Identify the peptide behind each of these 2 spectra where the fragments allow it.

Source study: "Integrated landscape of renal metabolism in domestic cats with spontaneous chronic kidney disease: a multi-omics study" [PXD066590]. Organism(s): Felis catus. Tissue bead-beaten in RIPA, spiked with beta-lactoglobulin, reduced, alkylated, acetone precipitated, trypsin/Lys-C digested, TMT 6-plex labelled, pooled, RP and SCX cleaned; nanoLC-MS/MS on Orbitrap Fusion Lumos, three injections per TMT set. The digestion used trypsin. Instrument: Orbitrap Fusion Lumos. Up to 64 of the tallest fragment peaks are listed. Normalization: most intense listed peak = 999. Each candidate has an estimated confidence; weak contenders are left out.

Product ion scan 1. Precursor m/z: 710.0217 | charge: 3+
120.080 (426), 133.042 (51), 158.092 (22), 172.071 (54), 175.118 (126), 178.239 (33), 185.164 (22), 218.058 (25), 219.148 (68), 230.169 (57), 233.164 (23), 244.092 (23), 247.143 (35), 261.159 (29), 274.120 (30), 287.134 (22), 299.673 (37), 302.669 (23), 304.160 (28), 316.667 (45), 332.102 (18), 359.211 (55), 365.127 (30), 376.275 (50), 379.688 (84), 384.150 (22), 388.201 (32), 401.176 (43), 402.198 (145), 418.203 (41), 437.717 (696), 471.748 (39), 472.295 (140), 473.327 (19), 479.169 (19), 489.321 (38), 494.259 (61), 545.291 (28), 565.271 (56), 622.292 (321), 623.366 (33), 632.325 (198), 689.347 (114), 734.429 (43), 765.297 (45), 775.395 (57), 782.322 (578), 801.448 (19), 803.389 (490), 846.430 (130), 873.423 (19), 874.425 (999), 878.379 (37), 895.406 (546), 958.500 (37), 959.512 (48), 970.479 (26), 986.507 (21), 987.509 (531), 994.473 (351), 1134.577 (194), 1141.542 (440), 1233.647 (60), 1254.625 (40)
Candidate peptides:
#1 [+229.1629]-ELC[+57.0215]GNALFVLC[+57.0215]GFNER	moderate
Ions assigned: 874.425 [b6+], 782.322 [y6+], 895.406 [y7+], 987.509 [b7+], 803.389 [b5+], 1141.542 [y9+], 120.080 [immonium F], 994.473 [y8+], 622.292 [y5+], 632.325 [b3+], 1134.577 [b8+], 472.295 [b2+], 846.430 [a6+], 175.118 [y1+], 689.347 [b4+], 219.148 [internal FV-CO], 1233.647 [b9+], 775.395 [a5+], 230.169 [cleaved tag], 565.271 [y4+], 359.211 [b1+], 172.071 [internal GN], 133.042 [immonium C(cam)], 959.512 [a7+], 765.297 [y6-NH3+], 401.176 [y3-NH3+], 418.203 [y3+], 1254.625 [y10+], 878.379 [y7-NH3+], 247.143 [internal FV], 274.120 [internal LC[+57.0215]], 365.127 [internal C[+57.0215]GF], 261.159 [internal LF], 304.160 [y2+], 970.479 [b7-NH3+], 218.058 [internal C[+57.0215]G], 233.164 [internal LF-CO], 244.092 [internal NE], 158.092 [y1-NH3+], 287.134 [y2-NH3+], 479.169 [internal C[+57.0215]GFN], 332.102 [internal C[+57.0215]GN]

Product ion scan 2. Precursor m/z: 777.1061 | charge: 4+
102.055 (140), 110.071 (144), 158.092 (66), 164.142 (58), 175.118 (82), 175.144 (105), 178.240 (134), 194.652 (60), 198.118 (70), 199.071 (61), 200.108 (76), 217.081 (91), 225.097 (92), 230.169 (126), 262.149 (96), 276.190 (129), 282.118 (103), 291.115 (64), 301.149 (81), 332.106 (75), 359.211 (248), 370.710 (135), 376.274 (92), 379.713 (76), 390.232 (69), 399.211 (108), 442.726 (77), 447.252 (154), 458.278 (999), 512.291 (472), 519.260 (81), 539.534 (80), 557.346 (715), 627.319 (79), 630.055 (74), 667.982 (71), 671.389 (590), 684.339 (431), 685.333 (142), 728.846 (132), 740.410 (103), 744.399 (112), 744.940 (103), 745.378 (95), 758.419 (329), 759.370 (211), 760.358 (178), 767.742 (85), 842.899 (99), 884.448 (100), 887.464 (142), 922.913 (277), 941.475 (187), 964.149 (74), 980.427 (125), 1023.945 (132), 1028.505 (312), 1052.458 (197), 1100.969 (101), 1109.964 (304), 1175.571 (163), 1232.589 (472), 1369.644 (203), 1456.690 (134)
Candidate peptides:
#1 [+229.1629]-EVVNSEDGSDC[+57.0215]DLSHGFSGSLGDLHSR	moderate
Ions assigned: 458.278 [b2+], 557.346 [b3+], 671.389 [b4+], 512.291 [y4+], 1232.589 [y12+], 684.339 [y6+], 758.419 [b5+], 1028.505 [y10+], 1109.964 [y21++], 922.913 [y17++], 359.211 [b1+], 1369.644 [y13+], 1052.458 [y20++], 941.475 [y9+], 1175.571 [y11+], 110.071 [immonium H], 887.464 [b6+], 685.333 [y13++], 102.055 [immonium E], 1456.690 [y14+], 728.846 [y14++], 1023.945 [y19++], 230.169 [cleaved tag], 980.427 [y18++], 399.211 [y3+], 282.118 [internal SHG], 740.410 [b5-H2O+], 1100.969 [y21-H2O++], 884.448 [y8+], 842.899 [y16++], 262.149 [y2+], 225.097 [internal SH], 217.081 [internal SE], 175.118 [y1+], 301.149 [internal VNS], 627.319 [y5+], 442.726 [y8++], 200.108 [y3++], 332.106 [internal SED], 158.092 [y1-NH3+], 199.071 [internal SE-H2O]